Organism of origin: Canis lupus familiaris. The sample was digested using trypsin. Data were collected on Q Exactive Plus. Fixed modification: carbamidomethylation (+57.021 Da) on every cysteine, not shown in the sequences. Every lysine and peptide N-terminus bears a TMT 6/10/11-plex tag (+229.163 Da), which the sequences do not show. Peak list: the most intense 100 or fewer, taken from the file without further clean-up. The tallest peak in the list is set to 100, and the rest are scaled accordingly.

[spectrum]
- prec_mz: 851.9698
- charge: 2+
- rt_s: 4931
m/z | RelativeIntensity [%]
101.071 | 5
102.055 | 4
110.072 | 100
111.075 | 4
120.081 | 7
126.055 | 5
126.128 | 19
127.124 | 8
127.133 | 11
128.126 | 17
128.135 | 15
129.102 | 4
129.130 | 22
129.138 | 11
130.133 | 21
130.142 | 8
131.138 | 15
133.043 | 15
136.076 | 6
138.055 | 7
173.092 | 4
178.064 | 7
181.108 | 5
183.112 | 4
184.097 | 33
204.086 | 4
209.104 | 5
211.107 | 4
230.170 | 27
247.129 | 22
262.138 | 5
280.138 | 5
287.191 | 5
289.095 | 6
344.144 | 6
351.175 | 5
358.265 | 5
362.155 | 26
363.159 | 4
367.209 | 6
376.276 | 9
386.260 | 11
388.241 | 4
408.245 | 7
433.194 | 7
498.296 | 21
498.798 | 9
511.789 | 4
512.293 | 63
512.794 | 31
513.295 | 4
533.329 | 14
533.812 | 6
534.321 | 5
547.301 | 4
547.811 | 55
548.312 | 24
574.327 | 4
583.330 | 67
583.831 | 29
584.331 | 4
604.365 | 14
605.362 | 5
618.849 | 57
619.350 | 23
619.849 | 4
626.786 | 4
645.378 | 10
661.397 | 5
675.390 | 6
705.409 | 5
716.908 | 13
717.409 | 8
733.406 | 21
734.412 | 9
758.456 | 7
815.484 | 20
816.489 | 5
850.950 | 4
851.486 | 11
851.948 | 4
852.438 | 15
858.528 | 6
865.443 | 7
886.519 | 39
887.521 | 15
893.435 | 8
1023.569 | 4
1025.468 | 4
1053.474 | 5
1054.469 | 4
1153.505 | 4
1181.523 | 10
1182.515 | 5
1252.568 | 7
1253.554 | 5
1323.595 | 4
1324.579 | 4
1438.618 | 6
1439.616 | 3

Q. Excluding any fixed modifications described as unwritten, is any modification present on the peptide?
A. No modification to report.

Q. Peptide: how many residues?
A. The peptide has 16 residues.

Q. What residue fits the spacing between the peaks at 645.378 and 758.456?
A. They sit 113.078 apart, and that matches leucine or isoleucine (L/I) (residue mass 113.084).

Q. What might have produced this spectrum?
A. ASVGTLGAHAAAITAY
Estimated confidence: 0.99
Other contenders: none

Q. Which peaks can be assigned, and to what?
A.
mz,ion
110.072,H immonium
111.075,H immonium 13C
126.128,reporter
127.124,reporter
127.133,reporter
128.126,reporter
128.135,reporter
129.130,reporter
129.138,reporter
130.133,reporter
130.142,reporter
131.138,reporter
136.076,Y immonium
173.092,internal TA
181.108,internal AH-CO
209.104,internal AH
230.170,intact tag
280.138,internal AHA
351.175,internal AHAA
388.241,b2+
512.293,b9++
512.794,b9++ 13C
513.295,b9++ 13C2
547.811,b10++
548.312,b10++ 13C
574.327,b11-H2O++
583.330,b11++
583.831,b11++ 13C
584.331,b11++ 13C2
618.849,b12++
619.350,b12++ 13C
619.849,b12++ 13C2
645.378,b5+
675.390,b13++
716.908,b14-H2O++
717.409,b14-H2O++ 13C
758.456,b6+
815.484,b7+
816.489,b7+ 13C
858.528,a8+
886.519,b8+
887.521,b8+ 13C
1023.569,b9+

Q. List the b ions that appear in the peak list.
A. b2, b5, b6, b7, b8, b9, b10, b11, b12 and b13.

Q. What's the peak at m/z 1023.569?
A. The peak at m/z 1023.569 belongs to b9+, i.e. the first 9 residues (ASVGTLGAH), charge 1+.

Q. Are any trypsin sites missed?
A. None were missed.

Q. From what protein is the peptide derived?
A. C4a anaphylatoxin (LOC481722, A0A8P0PB17), residues 1337 to 1352 (other genes whose proteins hold it: 1).